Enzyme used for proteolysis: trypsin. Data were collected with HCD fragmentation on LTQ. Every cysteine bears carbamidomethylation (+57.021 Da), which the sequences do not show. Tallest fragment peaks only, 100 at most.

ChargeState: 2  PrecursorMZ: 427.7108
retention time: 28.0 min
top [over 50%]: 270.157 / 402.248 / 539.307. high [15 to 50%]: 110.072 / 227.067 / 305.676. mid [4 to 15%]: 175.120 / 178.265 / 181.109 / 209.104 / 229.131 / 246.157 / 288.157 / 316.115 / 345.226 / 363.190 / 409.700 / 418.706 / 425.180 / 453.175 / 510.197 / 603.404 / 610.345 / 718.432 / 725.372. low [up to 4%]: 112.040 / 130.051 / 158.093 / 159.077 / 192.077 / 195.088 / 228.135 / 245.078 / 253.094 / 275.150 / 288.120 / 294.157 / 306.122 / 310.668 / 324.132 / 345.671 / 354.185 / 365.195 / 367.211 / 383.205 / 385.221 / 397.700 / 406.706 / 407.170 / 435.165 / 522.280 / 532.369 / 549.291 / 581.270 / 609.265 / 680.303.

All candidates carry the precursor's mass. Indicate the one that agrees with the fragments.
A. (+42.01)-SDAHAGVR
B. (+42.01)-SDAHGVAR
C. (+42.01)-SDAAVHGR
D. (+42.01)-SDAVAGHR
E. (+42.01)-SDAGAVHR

The answer is B. Matching b and y ions: 13 for A, 17 for B, 11 for C, 11 for D and 11 for E.

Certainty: firm
Interpreted peaks: imm(H) = 110.072, b1 = 130.051, y1-NH3 = 158.093, y1 = 175.120, internal AH-CO = 181.109, internal HG = 195.088, internal AH = 209.104, b2-H2O = 227.067, internal GVA = 228.135, y2-NH3 = 229.131, b2 = 245.078, y2 = 246.157, y5++ = 270.157, a3 = 288.120, internal HGV = 294.157, y6++ = 305.676, b3 = 316.115, internal DAH = 324.132, y3 = 345.226, y7-H2O++ = 354.185, y7++ = 363.190, internal AHGV = 365.195, y4-NH3 = 385.221, y4 = 402.248, parent-H2O++ = 418.706, a4 = 425.180, b4-H2O = 435.165, b4 = 453.175, b5 = 510.197, y5-NH3 = 522.280, y5 = 539.307, a6 = 581.270, b6 = 609.265, y6 = 610.345, b7 = 680.303, y7 = 725.372